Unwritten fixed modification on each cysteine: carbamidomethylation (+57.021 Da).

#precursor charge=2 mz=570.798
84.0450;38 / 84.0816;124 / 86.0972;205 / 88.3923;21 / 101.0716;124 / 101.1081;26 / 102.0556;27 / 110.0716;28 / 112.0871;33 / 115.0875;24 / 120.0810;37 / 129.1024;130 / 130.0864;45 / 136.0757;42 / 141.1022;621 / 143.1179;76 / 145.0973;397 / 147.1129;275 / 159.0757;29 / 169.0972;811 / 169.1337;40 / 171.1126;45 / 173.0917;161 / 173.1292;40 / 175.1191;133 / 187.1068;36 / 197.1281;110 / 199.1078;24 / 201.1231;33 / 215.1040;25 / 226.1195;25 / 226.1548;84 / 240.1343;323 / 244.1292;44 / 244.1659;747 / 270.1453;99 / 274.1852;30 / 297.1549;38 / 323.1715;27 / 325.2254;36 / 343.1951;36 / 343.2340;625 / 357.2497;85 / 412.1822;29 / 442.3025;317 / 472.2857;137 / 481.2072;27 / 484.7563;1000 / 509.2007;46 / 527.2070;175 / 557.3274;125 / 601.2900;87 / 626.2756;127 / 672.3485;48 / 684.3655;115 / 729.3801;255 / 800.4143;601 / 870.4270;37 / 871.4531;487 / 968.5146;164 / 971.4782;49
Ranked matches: {"TAPAAGDDVPVK": "confident"}
Modified residues: none
Monoisotopic mass: 1139.5823 Da
Bond coverage: 8 of 11
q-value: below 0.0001
Source protein: Alkaline phosphatase (MXAN_1389, Q1DCH7)
Position in protein: 160-171
Organism: Myxococcus xanthus
Neutral mass: 1139.581 Da
Order taken from the database: T1-A2, G6-D7, P10-V11
Fragment assignments:
immonium K-NH3	84.08
immonium K	101.11
y1-H2O	129.10
y1-NH3	130.09
int. AP-CO	141.10
a2	145.10
y1	147.11
int. AP	169.10
int. VP-CO	169.13
b2	173.09
int. DV-CO	187.11
int. VP	197.13
int. DV	215.10
int. APA	240.13
b3	270.15
int. PAAG	297.15
b4-H2O	323.17
y3-H2O	325.23
y3	343.23
int. PAAGD	412.18
y4	442.30
y10(2+)	484.76
int. PAAGDD	527.21
y5	557.33
y7	729.38
y8	800.41
y9	871.45

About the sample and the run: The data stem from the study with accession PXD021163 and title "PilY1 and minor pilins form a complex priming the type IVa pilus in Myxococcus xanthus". The specimen is from Myxococcus xanthus DK 1622. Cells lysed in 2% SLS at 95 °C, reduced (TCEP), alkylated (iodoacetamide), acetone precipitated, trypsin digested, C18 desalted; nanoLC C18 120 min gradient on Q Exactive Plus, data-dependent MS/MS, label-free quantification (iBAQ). The protease here was trypsin.